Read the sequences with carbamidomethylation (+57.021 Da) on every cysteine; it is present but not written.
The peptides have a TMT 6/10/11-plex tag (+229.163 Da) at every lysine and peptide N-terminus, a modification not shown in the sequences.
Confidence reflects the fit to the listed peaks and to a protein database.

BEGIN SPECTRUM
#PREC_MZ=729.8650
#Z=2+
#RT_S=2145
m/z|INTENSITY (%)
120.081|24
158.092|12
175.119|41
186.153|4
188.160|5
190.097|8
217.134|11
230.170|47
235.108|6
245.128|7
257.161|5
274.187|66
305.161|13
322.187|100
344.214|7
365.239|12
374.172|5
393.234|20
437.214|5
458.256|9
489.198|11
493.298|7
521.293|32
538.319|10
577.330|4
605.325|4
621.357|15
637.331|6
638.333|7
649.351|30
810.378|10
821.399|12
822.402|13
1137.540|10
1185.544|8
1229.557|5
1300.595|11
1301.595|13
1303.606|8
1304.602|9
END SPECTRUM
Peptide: YQQPFEDFR
ID confidence: 99%
Next best: -
Theoretical neutral mass: 1457.7142 Da | Matched intensity: 65% | Cleavages seen: 6 of 8 | Source protein: 1-phosphatidylinositol 4,5-bisphosphate phosphodiesterase gamma-1 (Plcg1, P10686) | Position in protein: 1253-1261 | Observed mass: 1457.715 Da | Residues whose order the peaks leave open: P4-E6
Fragment annotation: 322.187 -> y2+, 230.170 -> tag ion, 175.119 -> y1+, 521.293 -> b2+, 649.351 -> b3+, 120.081 -> immonium F, 393.234 -> b1+, 621.357 -> a3+, 305.161 -> y2-NH3+, 365.239 -> a1+, 158.092 -> y1-NH3+, 217.134 -> int(PF-CO), 489.198 -> int(PFED), 810.378 -> y6+, 1137.540 -> b7+, 245.128 -> int(PF), 493.298 -> a2+, 437.214 -> y3+, 374.172 -> int(PFE)

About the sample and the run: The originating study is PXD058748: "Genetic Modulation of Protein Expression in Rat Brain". Origin (species): Rattus norvegicus. Sample details: material: whole brain. Peptides were produced with trypsin as the protease. Mass spectrometer: Orbitrap Fusion. Fragmentation method: HCD.